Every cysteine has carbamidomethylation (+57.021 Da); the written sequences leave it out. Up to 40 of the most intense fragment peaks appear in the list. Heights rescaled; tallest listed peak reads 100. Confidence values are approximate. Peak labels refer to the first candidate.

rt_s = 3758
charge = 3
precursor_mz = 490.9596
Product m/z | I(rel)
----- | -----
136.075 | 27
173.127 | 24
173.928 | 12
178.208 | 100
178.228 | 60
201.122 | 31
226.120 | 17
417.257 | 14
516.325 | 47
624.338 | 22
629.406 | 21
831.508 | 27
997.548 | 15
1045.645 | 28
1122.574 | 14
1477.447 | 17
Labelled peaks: 173.13 a2; 201.12 b2; 226.12 int. PQ; 417.26 y2; 516.33 y3; 629.41 y4; 831.51 y6; 1045.65 y8
Suggested sequence: LSPQTLTTIVK(+114.04)R
Reliability: 99%
Could also be: -
Modifications: a diglycine remnant of ubiquitin on K11 | Molecular formula: C64H115N19O20 | Explained intensity: 44% | Bond coverage: 6 of 11 | Protein's organism: Homo sapiens | Neutral mass: 1469.857 Da | Residues the ladder does not order: L1-S2, P3-Q4, T5-L6, K11-R12

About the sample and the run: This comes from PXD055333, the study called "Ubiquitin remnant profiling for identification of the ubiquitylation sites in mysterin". Biological source: Homo sapiens. Protease: trypsin. MS/MS on Orbitrap Fusion Lumos, fragmentation by HCD.